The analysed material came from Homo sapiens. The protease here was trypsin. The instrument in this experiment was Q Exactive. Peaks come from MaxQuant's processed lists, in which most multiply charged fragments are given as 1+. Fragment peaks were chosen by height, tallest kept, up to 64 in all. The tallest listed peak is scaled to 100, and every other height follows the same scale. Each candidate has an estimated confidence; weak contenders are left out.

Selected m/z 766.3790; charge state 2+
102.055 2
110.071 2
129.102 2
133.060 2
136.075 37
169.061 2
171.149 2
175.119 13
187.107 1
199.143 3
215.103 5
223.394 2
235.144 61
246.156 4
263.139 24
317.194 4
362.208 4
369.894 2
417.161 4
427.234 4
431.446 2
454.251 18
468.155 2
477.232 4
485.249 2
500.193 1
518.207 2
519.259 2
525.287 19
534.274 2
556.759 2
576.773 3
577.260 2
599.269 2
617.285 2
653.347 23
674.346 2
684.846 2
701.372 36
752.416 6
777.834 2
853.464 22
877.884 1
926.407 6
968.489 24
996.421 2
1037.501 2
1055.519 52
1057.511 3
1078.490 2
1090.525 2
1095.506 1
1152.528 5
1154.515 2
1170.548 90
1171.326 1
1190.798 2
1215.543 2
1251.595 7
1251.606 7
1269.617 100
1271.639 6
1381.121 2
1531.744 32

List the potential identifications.
YVVDSDTVQAHAAR
Confidence: 99%
Runners-up: nothing close

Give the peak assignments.
110.071  Imm-H
136.075  Imm-Y
171.149  VV-CO internal
175.119  y1
187.107  VD-CO internal
199.143  VV internal
215.103  VD internal
235.144  a2
246.156  y2
263.139  b2
317.194  y3
362.208  b3
417.161  VDSD internal
427.234  y8++
454.251  y4
477.232  b4
519.259  y10-H2O++
525.287  y5
576.773  y11-H2O++
577.260  y11-NH3++
653.347  y6
684.846  y13++
752.416  y7
853.464  y8
968.489  y9
1037.501  y10-H2O
1055.519  y10
1078.490  b10
1152.528  y11-H2O
1170.548  y11
1251.606  y12-H2O
1269.617  y12
1531.744  p

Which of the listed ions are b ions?
b2, b3, b4 and b10.

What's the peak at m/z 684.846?
Ion y13++ is the peak at m/z 684.846: the last 13 residues (VVDSDTVQAHAAR), charge 2+.

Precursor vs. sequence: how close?
Theoretical m/z 766.3786; mass error +0.5 ppm.

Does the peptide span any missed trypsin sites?
No missed sites.